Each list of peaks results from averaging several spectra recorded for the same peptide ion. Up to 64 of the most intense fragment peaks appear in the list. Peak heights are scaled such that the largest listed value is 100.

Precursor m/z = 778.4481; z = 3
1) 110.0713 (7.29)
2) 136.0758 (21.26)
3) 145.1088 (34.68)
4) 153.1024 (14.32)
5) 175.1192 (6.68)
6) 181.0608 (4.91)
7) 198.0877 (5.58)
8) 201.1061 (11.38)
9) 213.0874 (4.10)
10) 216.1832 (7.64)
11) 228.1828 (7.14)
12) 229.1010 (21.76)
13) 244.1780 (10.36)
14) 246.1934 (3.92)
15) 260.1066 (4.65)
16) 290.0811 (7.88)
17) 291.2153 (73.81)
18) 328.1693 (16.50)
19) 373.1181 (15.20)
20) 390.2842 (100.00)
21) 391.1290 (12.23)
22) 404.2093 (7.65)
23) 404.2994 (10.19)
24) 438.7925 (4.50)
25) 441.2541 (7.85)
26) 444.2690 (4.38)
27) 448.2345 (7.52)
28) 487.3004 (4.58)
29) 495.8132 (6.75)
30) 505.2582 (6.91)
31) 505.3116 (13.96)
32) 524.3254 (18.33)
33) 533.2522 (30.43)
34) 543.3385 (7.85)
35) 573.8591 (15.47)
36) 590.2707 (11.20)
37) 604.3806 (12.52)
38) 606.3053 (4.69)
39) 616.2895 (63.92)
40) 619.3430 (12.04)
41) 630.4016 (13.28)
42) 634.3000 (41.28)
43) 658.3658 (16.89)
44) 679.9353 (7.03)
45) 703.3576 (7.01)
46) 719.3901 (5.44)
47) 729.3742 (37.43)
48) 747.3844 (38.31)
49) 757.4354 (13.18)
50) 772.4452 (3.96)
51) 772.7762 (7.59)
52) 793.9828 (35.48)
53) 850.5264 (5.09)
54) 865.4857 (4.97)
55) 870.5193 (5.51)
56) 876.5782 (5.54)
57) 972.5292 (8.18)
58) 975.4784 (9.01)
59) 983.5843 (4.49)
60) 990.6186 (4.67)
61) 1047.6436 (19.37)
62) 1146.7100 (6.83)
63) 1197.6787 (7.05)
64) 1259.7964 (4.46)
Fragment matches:
291.2153,y1+ +K(+144.10)
390.2842,y2+ +V
505.3116,y3+ +D
604.3806,y4+ +V
876.5782,y5+ +K(+144.10)
438.7925,y5++
990.6186,y6+ +N
495.8132,y6++
1047.6436,y7+ +G
524.3254,y7++
1146.7100,y8+ +V
573.8591,y8++
1259.7964,y9+ +L
630.4016,y9++
679.9353,y10++ +V
793.9828,y12++ +PM
850.5264,y13++ +I
244.1780,b1+ +(+144.10)-V
404.2093,b2+ +C(+57.02)
533.2522,b3+ +E
634.3000,b4+ +T
747.3844,b5+ +I
975.4784,b7+ +PM
865.4857,b13++
972.5292,b15++ +VD
487.3004,y3-H2O+
616.2895,b4-H2O+
729.3742,b5-H2O+
216.1832,a1+
505.2582,a3+
606.3053,a4+
719.3901,a5+
772.4452,precursor-H2O+++
772.7762,precursor-NH3+++
201.1061,PM-CO internal
229.1010,PM internal
290.0811,C(+57.02)E internal
328.1693,PMV internal
373.1181,C(+57.02)ET-H2O internal
391.1290,C(+57.02)ET internal
441.2541,IPMV internal
444.2690,GNK(+144.10) internal
543.3385,VGNK(+144.10) internal
145.1088,tag ion
Sequence: (+144.10)-VC(+57.02)ETIPMVLVGNK(+144.10)VDVK(+144.10) (99%)
Monoisotopic mass: 2332.3224 Da; Matched intensity: 82%; Backbone bonds with an ion: 15 of 16

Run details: The sample originates from Plasmodium falciparum. The method of fragmentation was HCD.